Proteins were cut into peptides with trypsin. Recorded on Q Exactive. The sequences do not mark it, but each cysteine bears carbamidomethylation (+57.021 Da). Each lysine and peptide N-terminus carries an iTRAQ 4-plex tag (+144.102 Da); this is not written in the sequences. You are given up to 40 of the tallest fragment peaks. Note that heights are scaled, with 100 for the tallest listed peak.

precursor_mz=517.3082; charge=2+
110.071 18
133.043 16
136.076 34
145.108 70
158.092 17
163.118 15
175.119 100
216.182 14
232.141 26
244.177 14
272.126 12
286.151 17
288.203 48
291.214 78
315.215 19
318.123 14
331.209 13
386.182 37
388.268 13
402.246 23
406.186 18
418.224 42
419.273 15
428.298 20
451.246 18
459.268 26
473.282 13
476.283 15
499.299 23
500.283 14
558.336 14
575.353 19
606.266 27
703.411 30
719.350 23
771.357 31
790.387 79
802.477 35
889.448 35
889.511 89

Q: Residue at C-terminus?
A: Arginine, R.

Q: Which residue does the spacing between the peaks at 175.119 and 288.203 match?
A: The match is leucine or isoleucine (L/I): gap 113.084, residue mass 113.084.

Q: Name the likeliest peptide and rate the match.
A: {"SVQVSTLR": "99%"}

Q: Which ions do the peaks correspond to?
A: y1 = 175.119 | y2 = 288.203 | y4 = 476.283 | y5 = 575.353 | y6 = 703.411 | y7 = 802.477 | b1 = 232.141 | b2 = 331.209 | b3 = 459.268 | b4 = 558.336 | y1-NH3 = 158.092 | whole tag = 145.108